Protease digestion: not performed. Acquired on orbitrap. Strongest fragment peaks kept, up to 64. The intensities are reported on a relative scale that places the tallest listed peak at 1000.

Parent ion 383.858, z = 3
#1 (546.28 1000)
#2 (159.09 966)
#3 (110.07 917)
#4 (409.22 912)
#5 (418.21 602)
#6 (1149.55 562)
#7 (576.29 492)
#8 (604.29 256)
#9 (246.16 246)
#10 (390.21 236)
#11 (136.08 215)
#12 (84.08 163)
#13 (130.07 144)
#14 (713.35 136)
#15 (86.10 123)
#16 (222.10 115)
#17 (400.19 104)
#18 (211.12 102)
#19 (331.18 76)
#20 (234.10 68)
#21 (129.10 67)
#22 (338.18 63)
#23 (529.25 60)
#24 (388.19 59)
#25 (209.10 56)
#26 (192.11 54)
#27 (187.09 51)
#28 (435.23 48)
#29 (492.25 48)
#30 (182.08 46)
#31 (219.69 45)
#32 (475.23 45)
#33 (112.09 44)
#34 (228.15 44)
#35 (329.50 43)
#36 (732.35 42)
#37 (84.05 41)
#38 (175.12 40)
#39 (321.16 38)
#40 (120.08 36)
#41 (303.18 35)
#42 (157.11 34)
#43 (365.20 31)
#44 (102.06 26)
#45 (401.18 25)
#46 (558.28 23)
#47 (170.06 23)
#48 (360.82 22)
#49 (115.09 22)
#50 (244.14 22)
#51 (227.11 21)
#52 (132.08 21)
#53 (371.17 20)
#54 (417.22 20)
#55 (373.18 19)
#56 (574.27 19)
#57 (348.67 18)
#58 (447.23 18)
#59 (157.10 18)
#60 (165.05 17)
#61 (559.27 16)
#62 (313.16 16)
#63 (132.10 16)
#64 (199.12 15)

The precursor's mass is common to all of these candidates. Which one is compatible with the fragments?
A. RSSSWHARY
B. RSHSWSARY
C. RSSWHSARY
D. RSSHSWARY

RSSSWHARY, labeled A. Matched b and y ions by option: 10 for A, 5 for B, 6 for C and 6 for D.

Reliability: high, 99%
Labelled peaks: 110.07 (imm. H), 112.09 (imm. R-NH3), 136.08 (imm. Y), 159.09 (imm. W), 182.08 (y(1)), 209.10 (HA internal), 227.11 (b(2)-NH3), 228.15 (AR internal), 244.14 (b(2)), 303.18 (a(3)), 313.16 (b(3)-H2O), 321.16 (y(2)-NH3), 331.18 (b(3)), 338.18 (y(2)), 365.20 (HAR internal), 371.17 (b(6) 2+), 390.21 (a(4)), 400.19 (b(4)-H2O), 401.18 (b(4)-NH3), 409.22 (y(3)), 418.21 (b(4)), 529.25 (y(4)-NH3), 546.28 (y(4)), 576.29 (a(5)), 604.29 (b(5)), 732.35 (y(5)), 1149.55 (prec)